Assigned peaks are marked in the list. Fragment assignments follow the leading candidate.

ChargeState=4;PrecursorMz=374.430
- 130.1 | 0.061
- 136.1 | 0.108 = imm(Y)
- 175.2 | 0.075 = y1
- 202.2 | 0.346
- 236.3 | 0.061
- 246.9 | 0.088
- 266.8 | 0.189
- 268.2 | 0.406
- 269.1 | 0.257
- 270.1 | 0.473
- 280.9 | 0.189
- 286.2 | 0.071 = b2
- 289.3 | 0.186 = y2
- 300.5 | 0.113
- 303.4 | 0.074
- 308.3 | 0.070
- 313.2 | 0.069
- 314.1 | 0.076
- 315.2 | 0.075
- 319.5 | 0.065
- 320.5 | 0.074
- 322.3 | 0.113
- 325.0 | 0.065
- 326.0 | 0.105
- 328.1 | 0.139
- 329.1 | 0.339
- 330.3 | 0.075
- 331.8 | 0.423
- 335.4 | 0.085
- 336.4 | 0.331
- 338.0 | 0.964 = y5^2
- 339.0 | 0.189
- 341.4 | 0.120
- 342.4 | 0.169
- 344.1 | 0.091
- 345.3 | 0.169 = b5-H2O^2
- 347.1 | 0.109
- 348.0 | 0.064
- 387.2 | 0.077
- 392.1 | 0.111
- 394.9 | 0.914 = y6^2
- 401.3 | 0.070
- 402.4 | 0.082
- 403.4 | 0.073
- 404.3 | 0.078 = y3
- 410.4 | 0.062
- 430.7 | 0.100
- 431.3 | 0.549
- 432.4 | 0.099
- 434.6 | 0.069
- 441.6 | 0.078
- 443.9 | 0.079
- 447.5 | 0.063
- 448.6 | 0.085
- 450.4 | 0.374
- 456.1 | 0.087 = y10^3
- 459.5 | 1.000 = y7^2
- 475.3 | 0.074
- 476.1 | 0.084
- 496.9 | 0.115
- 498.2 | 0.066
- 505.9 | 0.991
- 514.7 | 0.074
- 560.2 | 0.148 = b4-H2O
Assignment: ERYEELRDDNR
Estimated probability: 0.98
Modifications: none; Molecular formula: C60H95N21O24; Calculated mass: 1493.6859 Da; Share of listed intensity explained: 31%; Cleavages seen: 8 of 10; Organism: Drosophila melanogaster; Precursor neutral mass: 1493.691 Da; Residues the ladder does not order: Y3-E4, R7-D8

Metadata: The biological source of the sample is Drosophila melanogaster. Protein cleavage by trypsin. Mass spectrometer LTQ Orbitrap Velos, fragmentation CID. Low-resolution MS/MS; allow 0.5 m/z on fragment masses.